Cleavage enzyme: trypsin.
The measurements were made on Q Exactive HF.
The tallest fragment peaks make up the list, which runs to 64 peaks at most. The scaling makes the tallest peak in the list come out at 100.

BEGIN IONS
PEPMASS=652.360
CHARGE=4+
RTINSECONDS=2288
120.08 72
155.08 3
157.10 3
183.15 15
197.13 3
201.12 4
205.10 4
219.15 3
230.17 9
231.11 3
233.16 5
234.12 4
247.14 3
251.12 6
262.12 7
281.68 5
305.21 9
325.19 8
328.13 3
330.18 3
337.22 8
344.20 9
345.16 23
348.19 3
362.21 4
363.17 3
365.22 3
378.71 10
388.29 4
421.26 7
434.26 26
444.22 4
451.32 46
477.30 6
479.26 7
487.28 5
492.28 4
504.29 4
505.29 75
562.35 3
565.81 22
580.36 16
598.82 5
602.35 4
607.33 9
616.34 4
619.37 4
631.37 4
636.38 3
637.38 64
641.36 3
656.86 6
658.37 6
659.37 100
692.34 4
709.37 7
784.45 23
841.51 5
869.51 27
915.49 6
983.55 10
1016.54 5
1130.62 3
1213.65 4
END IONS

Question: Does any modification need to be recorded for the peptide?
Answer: Yes: a TMTpro tag on the N-terminus and a TMTpro tag on K18.

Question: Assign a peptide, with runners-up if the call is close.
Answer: (+304.21)-EAPGPINFTVFLTMFGEK(+304.21)
Confidence: very strong, 99%

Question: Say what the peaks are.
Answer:
- 120.08: imm. F
- 155.08: internal-PG
- 201.12: internal-TV
- 205.10: internal-FG
- 219.15: internal-VF-CO
- 234.12: internal-NF-CO
- 247.14: internal-VF
- 262.12: internal-NF
- 281.68: y2-H2O²⁺
- 305.21: intact tag
- 325.19: internal-PIN
- 330.18: internal-FTV-H2O
- 344.20: internal-FLT-H2O
- 345.16: internal-NFT-H2O
- 348.19: internal-FTV
- 362.21: internal-FLT
- 363.17: internal-NFT
- 365.22: internal-PGPI
- 434.26: b1
- 451.32: y1
- 477.30: a2
- 479.26: internal-PGPIN
- 487.28: b2-H2O
- 505.29: b2
- 562.35: y2-H2O
- 580.36: y2
- 602.35: b3
- 619.37: y3-H2O
- 631.37: a4
- 637.38: y3
- 641.36: b4-H2O
- 659.37: b4
- 784.45: y4
- 841.51: a6
- 869.51: b6
- 915.49: y5
- 983.55: b7
- 1016.54: y6
- 1130.62: b8
- 1213.65: b9-H2O

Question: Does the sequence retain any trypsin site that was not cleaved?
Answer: No missed sites.

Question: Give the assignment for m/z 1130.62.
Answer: The peak at m/z 1130.62 is b8: the first 8 residues (EAPGPINF), charge 1+.

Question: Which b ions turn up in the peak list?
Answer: b1, b2, b3, b4, b6, b7 and b8.

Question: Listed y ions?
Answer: y1, y2, y3, y4, y5 and y6.